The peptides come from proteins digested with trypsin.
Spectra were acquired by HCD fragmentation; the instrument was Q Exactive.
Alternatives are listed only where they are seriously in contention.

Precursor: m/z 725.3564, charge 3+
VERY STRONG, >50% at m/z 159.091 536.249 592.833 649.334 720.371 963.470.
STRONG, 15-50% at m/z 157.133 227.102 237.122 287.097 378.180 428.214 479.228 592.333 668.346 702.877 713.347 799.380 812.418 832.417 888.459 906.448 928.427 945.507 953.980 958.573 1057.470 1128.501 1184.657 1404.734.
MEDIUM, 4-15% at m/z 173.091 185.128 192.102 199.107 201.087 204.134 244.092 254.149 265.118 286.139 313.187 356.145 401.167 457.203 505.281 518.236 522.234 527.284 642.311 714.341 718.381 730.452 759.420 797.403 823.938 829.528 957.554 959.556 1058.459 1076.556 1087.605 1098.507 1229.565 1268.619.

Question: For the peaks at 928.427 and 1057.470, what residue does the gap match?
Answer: A difference of 129.043 is observed; it matches glutamate (E), residue mass 129.043.

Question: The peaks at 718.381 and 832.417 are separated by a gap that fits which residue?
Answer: Gap: 114.036 | Match: asparagine (N) | Residue mass: 114.043

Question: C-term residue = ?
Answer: Lysine (K)

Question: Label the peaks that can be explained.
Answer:
505.281  y4
668.346  y5
718.381  b6
799.380  y6
832.417  b7
928.427  y7
945.507  b8
1057.470  y8
1128.501  y9
1229.565  y10

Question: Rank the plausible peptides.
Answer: KIAEFENLTAEEMYNLMK
Estimated confidence: 0.99
Not ruled out: nothing close

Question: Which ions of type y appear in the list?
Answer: y4, y5, y6, y7, y8, y9 and y10.

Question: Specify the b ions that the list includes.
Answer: b6, b7 and b8.

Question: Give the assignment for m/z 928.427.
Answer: The ion at m/z 928.427 is y7, corresponding to the last 7 residues (EMYNLMK), charge 1+.